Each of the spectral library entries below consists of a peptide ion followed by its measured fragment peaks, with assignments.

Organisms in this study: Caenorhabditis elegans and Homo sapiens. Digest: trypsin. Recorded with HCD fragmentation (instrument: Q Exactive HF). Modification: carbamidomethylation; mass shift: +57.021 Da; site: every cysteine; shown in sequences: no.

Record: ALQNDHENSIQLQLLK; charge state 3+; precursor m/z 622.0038
129.103 32 y1-H2O
130.087 22 y1-NH3
136.039 9
136.076 46
141.102 9
143.082 18
143.118 13
147.113 47 y1
154.050 29
157.134 100 a2
159.092 17
169.097 12
170.093 11
171.113 8
173.129 25
175.120 17
185.129 34 b2
186.124 31
187.144 12 y3++
197.128 12
199.181 13
200.139 8
201.123 20
214.118 18
214.155 10
228.134 9
233.165 96
235.075 12
242.150 36
260.197 24 y2
261.160 40
332.198 13
333.195 16
353.183 15
355.236 11 int. IQL
365.149 10
370.208 9 int. QLQ
373.280 18 y3
478.167 9
484.311 9 y4-NH3
501.340 10 y4
533.730 10
614.424 17 y5
620.272 31
661.878 10 y11++
725.458 11 y6-NH3
742.483 29 y6
768.346 11
769.339 15
776.403 9 y13++
823.415 8
831.439 14 y14-H2O++
831.929 32 y14-NH3++
839.378 9
840.378 13
910.419 9
911.412 13
938.398 11
981.456 24
982.459 35
991.433 10 b9-H2O
1008.522 19
1009.434 13 b9
1049.435 9
Chance of being right: 0.99

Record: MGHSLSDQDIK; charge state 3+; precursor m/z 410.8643
86.097 72 imm. L/I
88.040 5 imm. D
101.071 9 imm. Q
102.056 7
104.053 17 imm. M
110.072 19 imm. H
120.081 16
129.066 5
129.102 45 y1-H2O
130.087 35 y1-NH3
131.118 11
132.068 6
133.076 3
136.076 11
141.102 4
147.113 100 y1
157.134 4
158.093 4
167.094 3
171.077 3
173.129 8
175.070 3
175.087 39
175.118 12
178.061 4
183.113 6
185.165 3
187.144 7
189.086 4
189.103 7
195.089 10
197.129 7
201.123 9
203.067 3
205.098 7
207.113 18
215.139 4
225.099 3
225.124 7
237.123 59
242.151 9
244.093 6
248.161 4
249.629 5
257.161 3
258.144 7
260.197 13 y2
265.118 14
275.172 4
276.135 3
282.118 4 int. GHS
310.175 15
326.130 4 b3
345.684 4
367.202 4
375.225 4 y3
413.161 3 b4
446.155 5 int. SDQD
486.258 4 y4-NH3
509.275 4
580.309 9
618.310 6 y5
691.344 9
705.341 4 y6
Chance of being right: 0.99